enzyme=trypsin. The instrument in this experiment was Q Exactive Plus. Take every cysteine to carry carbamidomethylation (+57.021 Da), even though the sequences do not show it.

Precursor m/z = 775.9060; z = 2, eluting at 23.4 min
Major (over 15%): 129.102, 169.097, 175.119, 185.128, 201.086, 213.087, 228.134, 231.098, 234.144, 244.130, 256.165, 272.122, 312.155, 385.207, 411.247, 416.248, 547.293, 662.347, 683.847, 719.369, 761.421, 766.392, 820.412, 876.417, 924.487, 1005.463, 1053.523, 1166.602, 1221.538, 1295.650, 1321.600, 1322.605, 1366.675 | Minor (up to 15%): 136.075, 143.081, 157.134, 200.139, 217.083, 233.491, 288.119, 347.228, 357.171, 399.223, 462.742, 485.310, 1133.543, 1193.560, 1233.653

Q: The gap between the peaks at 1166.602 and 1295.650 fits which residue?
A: They sit 129.048 apart, and that matches glutamate (E) (residue mass 129.043).

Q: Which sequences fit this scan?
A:
* IAAELEYVNHHVR | very high, 99%

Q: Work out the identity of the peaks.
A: y_1 at 175.119; y_3 at 411.247; y_5 at 662.347; y_6 at 761.421; y_7 at 924.487; y_7^2 at 462.742; y_8 at 1053.523; y_9 at 1166.602; y_10 at 1295.650; y_11 at 1366.675; y_11^2 at 683.847; y_12^2 at 719.369; b_2 at 185.128; b_3 at 256.165; b_4 at 385.207; a_2 at 157.134; AA internal at 143.081; AE internal at 201.086; AAE internal at 272.122; Imm-Y at 136.075

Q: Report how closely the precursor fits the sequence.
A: Theoretical m/z 775.9073; mass error -1.7 ppm.

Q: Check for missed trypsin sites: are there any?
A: Missed sites: 0.

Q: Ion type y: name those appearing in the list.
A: y1, y3, y5, y6, y7, y8, y9, y10, y11 and y12.